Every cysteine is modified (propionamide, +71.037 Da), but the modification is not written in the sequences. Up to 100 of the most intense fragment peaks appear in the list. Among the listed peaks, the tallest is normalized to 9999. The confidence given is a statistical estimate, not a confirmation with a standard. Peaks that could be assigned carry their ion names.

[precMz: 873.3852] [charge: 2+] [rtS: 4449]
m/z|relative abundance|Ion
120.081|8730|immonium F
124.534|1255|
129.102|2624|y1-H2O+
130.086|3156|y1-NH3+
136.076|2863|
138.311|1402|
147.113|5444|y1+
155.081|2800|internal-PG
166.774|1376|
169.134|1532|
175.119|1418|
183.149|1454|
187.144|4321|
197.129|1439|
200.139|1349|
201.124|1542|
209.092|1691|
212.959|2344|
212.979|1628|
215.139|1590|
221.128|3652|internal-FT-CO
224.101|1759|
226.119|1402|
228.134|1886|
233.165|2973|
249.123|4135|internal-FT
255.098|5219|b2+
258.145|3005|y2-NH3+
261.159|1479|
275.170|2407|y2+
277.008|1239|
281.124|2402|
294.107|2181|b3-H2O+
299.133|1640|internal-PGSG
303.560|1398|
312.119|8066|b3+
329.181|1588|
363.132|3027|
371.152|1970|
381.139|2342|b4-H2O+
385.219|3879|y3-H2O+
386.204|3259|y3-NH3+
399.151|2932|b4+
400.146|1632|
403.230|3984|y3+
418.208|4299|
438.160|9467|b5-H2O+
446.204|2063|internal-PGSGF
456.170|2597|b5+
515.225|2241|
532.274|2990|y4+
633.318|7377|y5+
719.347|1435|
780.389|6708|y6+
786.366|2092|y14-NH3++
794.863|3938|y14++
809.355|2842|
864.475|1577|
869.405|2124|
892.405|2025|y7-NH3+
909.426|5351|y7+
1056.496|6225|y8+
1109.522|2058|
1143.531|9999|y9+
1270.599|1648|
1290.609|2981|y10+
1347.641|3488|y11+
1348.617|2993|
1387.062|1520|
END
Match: [+27.9949]-EPGSGFSFEFTEQQK
Chance of being right: 0.90
Elemental formula: C78H108N18O28
Calculated mass: 1744.7580 Da
Share of listed intensity explained: 65%
Bond coverage: 14 of 14
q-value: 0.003
Species: Bos taurus
Measured neutral mass: 1744.756 Da
Order not fixed by the main ion series: none

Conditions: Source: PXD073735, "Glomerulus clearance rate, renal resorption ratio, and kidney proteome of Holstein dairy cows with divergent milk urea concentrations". Taxon: Bos taurus. Kidney cortex and medulla powder was lysed, separated by SDS-PAGE, and each lane cut into 10 slices for in-gel trypsin digestion. Peptides were run on EASY-nLC 1200 C18 nanoLC with a Q Exactive HF Orbitrap; slice data merged per animal. Conditions of this sample: strain: German Holstein; material: kidney cortex and medulla; medium: total mixed ration, 15% crude protein. Enzyme: trypsin. Instrument = Q Exactive HF.